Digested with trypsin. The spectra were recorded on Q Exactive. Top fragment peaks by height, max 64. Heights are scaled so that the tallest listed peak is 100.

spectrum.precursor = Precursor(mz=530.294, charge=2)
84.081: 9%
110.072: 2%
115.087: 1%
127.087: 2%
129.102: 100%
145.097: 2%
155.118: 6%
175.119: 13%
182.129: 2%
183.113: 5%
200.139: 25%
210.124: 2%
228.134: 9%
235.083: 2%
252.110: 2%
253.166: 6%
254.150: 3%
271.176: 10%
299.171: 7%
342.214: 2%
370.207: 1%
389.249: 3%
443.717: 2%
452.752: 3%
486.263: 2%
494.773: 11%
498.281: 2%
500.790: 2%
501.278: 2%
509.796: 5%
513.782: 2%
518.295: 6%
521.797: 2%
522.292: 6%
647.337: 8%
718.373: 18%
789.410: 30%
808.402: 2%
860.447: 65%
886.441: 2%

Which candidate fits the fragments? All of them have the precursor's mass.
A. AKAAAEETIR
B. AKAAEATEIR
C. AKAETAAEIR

Answer: A, AKAAAEETIR.

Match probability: 99%
Annotated peaks: {"84.081": "imm K-17", "175.119": "y(1)", "182.129": "b(2)-18", "183.113": "b(2)-17", "200.139": "b(2)", "253.166": "b(3)-18", "254.150": "b(3)-17", "271.176": "b(3)", "342.214": "b(4)", "389.249": "y(3)", "486.263": "y(9)-17^2+", "494.773": "y(9)^2+", "518.295": "y(4)", "647.337": "y(5)", "718.373": "y(6)", "789.410": "y(7)", "860.447": "y(8)"}